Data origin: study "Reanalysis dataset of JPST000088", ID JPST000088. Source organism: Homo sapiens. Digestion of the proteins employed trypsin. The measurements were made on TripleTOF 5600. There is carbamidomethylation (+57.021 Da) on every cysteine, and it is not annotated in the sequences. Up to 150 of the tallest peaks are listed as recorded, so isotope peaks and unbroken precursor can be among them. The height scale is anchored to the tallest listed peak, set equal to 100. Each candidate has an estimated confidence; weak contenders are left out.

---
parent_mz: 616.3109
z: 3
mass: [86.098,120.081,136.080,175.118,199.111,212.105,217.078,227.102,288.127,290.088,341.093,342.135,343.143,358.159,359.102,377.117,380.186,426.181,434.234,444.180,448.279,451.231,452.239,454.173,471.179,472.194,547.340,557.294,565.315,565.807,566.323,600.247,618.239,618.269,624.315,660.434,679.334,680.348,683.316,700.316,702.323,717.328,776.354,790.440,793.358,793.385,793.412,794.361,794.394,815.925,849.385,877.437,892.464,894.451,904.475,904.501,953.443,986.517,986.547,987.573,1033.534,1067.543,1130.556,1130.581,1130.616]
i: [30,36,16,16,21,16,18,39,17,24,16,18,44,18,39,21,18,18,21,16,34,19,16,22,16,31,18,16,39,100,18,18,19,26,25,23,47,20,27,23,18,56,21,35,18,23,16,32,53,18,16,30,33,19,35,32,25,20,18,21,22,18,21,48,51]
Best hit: ECSLQVPEDELVSTLK
Confidence in the match: 90%
Other contenders: -
Modified residues: only the fixed ones | Chemical formula: C78H131N19O30S | Calculated mass: 1845.9030 Da | Bonds covered: 9 of 15 | Order not fixed by the main ion series: E1-C2, L4-Q5, D9-E10, S13-K16
Ions assigned:
ion	m/z
L/I immonium	86.10
b2	290.09
b3-H2O	359.10
b3	377.12
y4	448.28
b4-H2O	472.19
y5	547.34
y10-NH3(2+)	557.29
y10(2+)	565.81
b5-H2O	600.25
b5	618.27
y6	660.43
b6	717.33
y8	904.50
y9	1033.53
y10	1130.58